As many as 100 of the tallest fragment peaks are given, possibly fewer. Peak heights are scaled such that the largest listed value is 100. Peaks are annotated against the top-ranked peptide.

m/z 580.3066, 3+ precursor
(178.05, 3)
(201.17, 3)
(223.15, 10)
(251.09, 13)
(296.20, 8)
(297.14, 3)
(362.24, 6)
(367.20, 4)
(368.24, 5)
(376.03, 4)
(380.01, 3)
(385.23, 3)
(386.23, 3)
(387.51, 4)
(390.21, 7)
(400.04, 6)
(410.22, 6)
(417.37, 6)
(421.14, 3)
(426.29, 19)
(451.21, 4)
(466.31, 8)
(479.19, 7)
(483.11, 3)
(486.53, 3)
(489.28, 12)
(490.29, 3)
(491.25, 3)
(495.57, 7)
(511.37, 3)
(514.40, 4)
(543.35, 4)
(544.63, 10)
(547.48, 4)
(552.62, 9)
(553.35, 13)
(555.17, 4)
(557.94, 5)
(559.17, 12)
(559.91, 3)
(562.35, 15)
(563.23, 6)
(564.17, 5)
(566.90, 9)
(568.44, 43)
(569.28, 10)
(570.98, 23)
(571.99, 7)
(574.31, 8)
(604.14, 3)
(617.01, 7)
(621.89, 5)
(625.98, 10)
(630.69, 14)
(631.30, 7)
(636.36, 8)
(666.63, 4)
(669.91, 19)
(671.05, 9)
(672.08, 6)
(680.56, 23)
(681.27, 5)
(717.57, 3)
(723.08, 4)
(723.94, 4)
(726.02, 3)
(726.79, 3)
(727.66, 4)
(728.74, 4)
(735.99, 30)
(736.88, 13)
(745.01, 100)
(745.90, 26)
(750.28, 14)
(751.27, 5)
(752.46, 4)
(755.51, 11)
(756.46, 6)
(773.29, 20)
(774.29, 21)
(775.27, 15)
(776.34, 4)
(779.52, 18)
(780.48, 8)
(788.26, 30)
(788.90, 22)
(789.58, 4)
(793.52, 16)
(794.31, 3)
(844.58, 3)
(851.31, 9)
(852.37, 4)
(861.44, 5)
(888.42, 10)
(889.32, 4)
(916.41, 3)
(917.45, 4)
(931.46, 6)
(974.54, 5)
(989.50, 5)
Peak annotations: 745.01 y(14)++; 788.26 y(15)++; 735.99 y(14)-H2O++; 680.56 y(13)++; 426.29 y(8)++; 779.52 y(15)-H2O++; 750.28 y(7); 630.69 y(12)++; 251.09 b(2); 489.28 y(5); 888.42 b(8); 223.15 a(2); 625.98 b(11)++; 566.90 y(11)++; 552.62 b(10)++; 851.31 y(8); 636.36 y(6); 479.19 b(4); 390.21 y(4); 751.27 y(7) M+1; 989.50 b(9); 852.37 y(8) M+1; 889.32 b(8) M+1; 490.29 y(5) M+1; 380.01 b(3)
Potential peptides:
- YSEVKPALTNM[+15.9949]VTAAK: almost certain
Mods: oxidation on M11
Formula: C76H127N19O25S
Precursor error: +0.5 ppm
Share of listed intensity explained: 40%
Backbone bonds with an ion: 10 of 15
Taxon: Ceratopteris richardii
Measured neutral mass: 1737.898 Da

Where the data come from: Biological source: Ceratopteris richardii. Peptides were produced with trypsin as the protease. Acquired on Orbitrap Fusion. Low-resolution MS/MS; allow 0.5 m/z on fragment masses.